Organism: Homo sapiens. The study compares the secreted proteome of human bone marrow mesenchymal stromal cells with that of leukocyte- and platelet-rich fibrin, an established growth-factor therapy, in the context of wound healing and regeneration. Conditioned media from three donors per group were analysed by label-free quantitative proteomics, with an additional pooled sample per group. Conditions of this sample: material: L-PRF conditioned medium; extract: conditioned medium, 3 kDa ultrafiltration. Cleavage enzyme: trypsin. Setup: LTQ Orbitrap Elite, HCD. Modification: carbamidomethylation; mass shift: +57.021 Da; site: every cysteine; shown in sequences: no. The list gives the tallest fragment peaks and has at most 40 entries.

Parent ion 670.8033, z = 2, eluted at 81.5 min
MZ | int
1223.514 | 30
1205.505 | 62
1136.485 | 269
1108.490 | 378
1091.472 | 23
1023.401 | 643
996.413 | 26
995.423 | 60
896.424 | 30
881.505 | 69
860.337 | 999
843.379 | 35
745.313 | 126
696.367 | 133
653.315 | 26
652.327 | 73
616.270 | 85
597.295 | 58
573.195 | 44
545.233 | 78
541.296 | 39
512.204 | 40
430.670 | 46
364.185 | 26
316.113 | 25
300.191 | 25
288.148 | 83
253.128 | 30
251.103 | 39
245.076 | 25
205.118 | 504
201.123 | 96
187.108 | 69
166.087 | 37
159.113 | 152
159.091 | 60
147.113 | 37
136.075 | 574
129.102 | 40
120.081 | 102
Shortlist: {"RMPCAEDYLSV": "confident, 99%"}
Error: +1.5 ppm | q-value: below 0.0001 | Protein: Albumin (ALB, P02768) | Position in protein: 469-479 | Termini: one end was not made by the enzyme | Residues the ladder does not order: R1-M2, P3-C4
Fragment annotation:
205.118 y2+
288.148 b2+
545.233 b4+
616.270 b5+
745.313 b6+
860.337 b7+
430.670 b7++
1023.401 b8+
512.204 b8++
1136.485 b9+
1223.514 b10+
187.108 y2-H2O+
300.191 y3-H2O+
1205.505 b10-H2O+
1108.490 a9+
201.123 int(LS)
245.076 int(ED)
316.113 int(AED)
364.185 int(YLS)
573.195 int(PCAED)
136.075 imm(Y)